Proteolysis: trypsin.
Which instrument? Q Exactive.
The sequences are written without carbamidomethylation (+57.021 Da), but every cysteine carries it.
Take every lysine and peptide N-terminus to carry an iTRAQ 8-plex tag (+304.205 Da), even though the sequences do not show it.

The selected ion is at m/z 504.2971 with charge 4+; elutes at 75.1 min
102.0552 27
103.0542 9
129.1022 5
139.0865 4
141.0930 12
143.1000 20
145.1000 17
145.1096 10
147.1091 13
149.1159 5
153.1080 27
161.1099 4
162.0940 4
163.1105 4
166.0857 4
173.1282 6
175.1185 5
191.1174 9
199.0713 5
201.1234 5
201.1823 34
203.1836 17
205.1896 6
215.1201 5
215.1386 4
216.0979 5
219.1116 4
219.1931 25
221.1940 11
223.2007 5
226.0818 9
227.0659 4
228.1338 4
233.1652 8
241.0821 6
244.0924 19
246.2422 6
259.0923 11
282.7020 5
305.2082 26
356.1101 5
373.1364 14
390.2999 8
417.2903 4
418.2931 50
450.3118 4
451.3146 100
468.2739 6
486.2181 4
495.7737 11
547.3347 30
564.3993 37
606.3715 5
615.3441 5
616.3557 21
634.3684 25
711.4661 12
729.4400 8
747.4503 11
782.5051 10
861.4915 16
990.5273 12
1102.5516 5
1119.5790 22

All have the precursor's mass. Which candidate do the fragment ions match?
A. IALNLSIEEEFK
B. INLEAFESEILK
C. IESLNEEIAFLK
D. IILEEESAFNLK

C fits best.

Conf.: 99%
Peak identities: 102.0552: imm(E), 173.1282: int SL-28, 191.1174: int AF-28, 201.1234: int SL, 216.0979: int NE-28, 219.1116: int AF, 226.0818: int NE-18, 228.1338: int LN, 241.0821: int EE-18, 244.0924: int NE, 259.0923: int EE, 282.7020: y2^2+, 305.2082: cleaved tag, 390.2999: a1, 418.2931: b1, 451.3146: y1, 486.2181: int LNEE, 547.3347: b2, 564.3993: y2, 606.3715: a3, 616.3557: b3-18, 634.3684: b3, 711.4661: y3, 729.4400: b4-18, 747.4503: b4, 782.5051: y4, 861.4915: b5, 990.5273: b6, 1102.5516: b7-17, 1119.5790: b7